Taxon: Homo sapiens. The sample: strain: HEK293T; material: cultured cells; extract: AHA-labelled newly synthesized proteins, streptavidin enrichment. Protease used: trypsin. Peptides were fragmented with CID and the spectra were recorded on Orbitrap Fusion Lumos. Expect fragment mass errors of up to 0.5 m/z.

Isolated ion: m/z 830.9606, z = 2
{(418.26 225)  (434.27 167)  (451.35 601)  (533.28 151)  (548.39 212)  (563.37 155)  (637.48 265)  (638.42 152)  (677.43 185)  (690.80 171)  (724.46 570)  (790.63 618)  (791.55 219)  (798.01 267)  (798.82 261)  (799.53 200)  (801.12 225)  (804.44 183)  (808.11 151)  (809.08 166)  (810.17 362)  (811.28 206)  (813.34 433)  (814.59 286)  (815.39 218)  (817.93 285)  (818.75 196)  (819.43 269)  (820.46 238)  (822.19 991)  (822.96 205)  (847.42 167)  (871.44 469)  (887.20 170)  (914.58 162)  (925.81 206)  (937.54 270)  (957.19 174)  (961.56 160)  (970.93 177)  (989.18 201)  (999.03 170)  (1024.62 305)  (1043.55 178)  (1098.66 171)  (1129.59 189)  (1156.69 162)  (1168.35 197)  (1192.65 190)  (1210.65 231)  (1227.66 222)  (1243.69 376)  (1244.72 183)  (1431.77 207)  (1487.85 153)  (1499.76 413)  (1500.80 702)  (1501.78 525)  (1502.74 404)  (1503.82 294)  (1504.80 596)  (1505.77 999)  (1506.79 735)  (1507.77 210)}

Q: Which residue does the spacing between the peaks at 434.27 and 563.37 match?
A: Gap of 129.10 observed, consistent with residue mass 129.04 for glutamate (E).

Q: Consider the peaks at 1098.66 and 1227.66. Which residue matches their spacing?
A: Taking the difference yields 129.00, in agreement with glutamate (E), residue mass 129.04.

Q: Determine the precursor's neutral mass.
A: With 1.00728 as the proton mass, (m/z − 1.00728) × 2 = 1659.907 Da.

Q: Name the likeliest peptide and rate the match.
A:
1) [TMTpro]-EENLFSWK[TMTpro] (99%)

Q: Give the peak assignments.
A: 434.27 -> b1; 451.35 -> y1; 563.37 -> b2; 637.48 -> y2; 677.43 -> b3; 724.46 -> y3; 822.19 -> precursor-H2O++; 871.44 -> y4; 937.54 -> b5; 1024.62 -> b6; 1098.66 -> y6; 1192.65 -> b7-H2O; 1210.65 -> b7; 1227.66 -> y7